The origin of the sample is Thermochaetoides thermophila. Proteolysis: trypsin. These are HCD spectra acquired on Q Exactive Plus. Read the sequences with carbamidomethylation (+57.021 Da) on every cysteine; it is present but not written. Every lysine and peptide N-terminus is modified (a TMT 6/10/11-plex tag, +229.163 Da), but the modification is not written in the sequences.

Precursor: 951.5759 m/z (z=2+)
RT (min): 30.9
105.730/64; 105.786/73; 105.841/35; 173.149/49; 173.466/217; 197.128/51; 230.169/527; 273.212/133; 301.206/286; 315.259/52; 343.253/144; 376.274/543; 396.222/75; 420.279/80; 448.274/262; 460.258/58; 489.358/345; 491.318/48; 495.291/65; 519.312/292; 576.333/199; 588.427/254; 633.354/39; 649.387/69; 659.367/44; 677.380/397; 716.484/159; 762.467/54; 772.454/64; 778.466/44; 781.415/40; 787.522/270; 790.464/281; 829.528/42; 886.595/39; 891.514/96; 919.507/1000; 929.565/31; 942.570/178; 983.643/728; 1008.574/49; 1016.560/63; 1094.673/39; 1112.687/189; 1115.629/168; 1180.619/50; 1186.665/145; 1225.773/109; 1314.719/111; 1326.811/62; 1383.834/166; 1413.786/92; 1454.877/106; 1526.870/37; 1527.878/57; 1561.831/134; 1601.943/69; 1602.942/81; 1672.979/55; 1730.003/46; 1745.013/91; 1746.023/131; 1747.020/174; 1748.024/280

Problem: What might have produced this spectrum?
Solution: AFAGTLEPVAQVLK
Chance of being right: 99%
Competing matches: nothing close

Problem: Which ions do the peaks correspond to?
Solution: 919.507 b7, 983.643 y7, 376.274 y1, 230.169 tag ion, 677.380 b5, 489.358 y2, 519.312 b3, 301.206 b1, 790.464 b6, 787.522 y5, 448.274 b2, 588.427 y3, 576.333 b4, 1112.687 y8, 942.570 prec-H2O^2, 1115.629 b9, 1383.834 y11, 716.484 y4, 1186.665 b10, 273.212 a1, 1314.719 b11, 1225.773 y9, 1454.877 y12, 891.514 a7, 1413.786 b12, 1602.942 y13 isotope, 420.279 a2, 396.222 int(PVAQ), 649.387 a5, 1601.943 y13, 495.291 int(PVAQV), 772.454 b6-H2O, 1016.560 b8, 1326.811 y10, 1527.878 b13 isotope, 762.467 a6, 197.128 int(PV), 491.318 a3, 659.367 b5-H2O, 886.595 y6, 1094.673 y8-H2O, 1526.870 b13
Probably mixed in: LPAGGVGDMVMATVK/2 at m/z 952.54, with 778.466 y5, 1008.574 y7, 1180.619 y9, 1561.831 y14